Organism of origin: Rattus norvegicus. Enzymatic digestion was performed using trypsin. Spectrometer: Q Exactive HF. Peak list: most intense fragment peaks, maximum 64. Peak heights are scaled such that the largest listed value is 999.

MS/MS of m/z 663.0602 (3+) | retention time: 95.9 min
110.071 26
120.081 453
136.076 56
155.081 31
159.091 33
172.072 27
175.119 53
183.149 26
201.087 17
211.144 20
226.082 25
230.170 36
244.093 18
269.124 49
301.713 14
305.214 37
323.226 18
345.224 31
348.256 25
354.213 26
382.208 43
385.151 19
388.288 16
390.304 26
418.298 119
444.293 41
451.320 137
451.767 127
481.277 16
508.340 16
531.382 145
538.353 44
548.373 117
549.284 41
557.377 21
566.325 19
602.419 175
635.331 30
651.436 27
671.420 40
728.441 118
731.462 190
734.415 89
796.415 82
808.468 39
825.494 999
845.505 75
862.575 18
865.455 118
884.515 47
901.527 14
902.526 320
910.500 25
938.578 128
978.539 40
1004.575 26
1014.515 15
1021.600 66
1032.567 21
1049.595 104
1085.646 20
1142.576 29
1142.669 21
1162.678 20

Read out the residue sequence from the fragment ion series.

With m/z 663.0602 and charge 3+, the precursor has a neutral mass of 1986.159 Da.

y ions, from the C-terminus, starting at water plus a proton (19.018):
y1 175.119: +156.101 = R
y3 345.224: +170.105 = a gap that may be A + V, or G + L/I (this step gives no order)
y4 444.293: +99.069 = V
y5 557.377: +113.084 = L/I
y6 671.420: +114.043 = N
y7 728.441: +57.021 = G
y8 825.494: +97.053 = P
y9 938.578: +113.084 = L/I
y10 1085.646: +147.068 = F
y11 1142.669: +57.023 = G
From the final y ion to the whole peptide (MH+): 844.50 = an open gap

In the b series, reading runs from the N-terminus and begins at a proton (1.007):
b1 418.298: +417.291 = L/I with the terminal +304.21
b2 531.382: +113.084 = L/I
b3 602.419: +71.037 = A
b4 731.462: +129.043 = E
b5 845.505: +114.043 = N
b6 902.526: +57.021 = G
b7 1049.595: +147.069 = F
b8 1162.678: +113.083 = L/I

Combined: (tmtpro)-LLAENGFLPGNLV[gap 170.105]R. These steps give only the mass of each gap. Leu and Ile weigh the same, so both are written L.

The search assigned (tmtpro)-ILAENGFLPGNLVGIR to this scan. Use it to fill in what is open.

GI accounts for the 170.105 gap (calc. 170.106).
Calculated mass 1986.159 Da; observed 1986.159 Da.

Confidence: 99%
Annotated peaks:
ion	m/z
imm F	120.081
int. PG	155.081
int. NG	172.072
y1	175.119
int. LP-CO	183.149
int. AE	201.087
int. LP	211.144
int. EN-H2O	226.082
int. EN	244.093
int. PGN	269.124
whole tag	305.214
y3	345.224
int. LPGN	382.208
a1	390.304
b1	418.298
y4	444.293
int. PGNLV	481.277
b2	531.382
y5	557.377
b3	602.419
y6	671.420
y7	728.441
b4	731.462
y8-NH3	808.468
y8	825.494
b5	845.505
b6-H2O	884.515
b6	902.526
y9	938.578
a7	1021.600
b7-NH3	1032.567
b7	1049.595
y10	1085.646
y11	1142.669
b8	1162.678